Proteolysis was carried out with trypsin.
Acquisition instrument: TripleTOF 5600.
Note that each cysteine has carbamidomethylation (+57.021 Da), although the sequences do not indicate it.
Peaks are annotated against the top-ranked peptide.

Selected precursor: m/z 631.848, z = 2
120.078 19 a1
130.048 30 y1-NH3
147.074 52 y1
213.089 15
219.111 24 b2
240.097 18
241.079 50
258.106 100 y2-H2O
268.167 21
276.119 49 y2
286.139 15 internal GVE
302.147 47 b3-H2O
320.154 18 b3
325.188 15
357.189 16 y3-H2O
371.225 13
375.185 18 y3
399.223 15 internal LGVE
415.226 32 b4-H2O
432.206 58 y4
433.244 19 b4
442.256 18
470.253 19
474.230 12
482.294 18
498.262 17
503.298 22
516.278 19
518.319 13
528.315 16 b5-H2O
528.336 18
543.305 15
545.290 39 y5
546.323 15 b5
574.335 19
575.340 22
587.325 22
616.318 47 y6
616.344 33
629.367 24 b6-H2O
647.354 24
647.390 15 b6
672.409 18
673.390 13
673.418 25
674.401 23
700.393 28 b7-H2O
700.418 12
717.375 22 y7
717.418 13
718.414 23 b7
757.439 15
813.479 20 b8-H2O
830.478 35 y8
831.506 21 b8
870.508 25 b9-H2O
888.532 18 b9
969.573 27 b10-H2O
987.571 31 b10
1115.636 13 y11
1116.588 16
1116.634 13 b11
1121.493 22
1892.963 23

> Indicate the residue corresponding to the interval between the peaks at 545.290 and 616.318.
Measured gap 71.028 versus residue mass 71.037: a match to alanine (A).

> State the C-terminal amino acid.
It is glutamine (Q).

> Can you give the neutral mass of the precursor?
1261.681 Da, found by subtracting 1.00728 from the m/z and multiplying the difference by 2.

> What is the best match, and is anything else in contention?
{"FATILTALGVEQ": "good"}

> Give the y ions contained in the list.
y1, y2, y3, y4, y5, y6, y7, y8 and y11.

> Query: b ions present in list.
b2, b3, b4, b5, b6, b7, b8, b9, b10 and b11.

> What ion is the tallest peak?
The peak at m/z 258.106 is the ion y2-H2O, which here means the last 2 residues (EQ), charge 1+ after loss of water.

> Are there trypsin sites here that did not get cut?
Zero missed sites.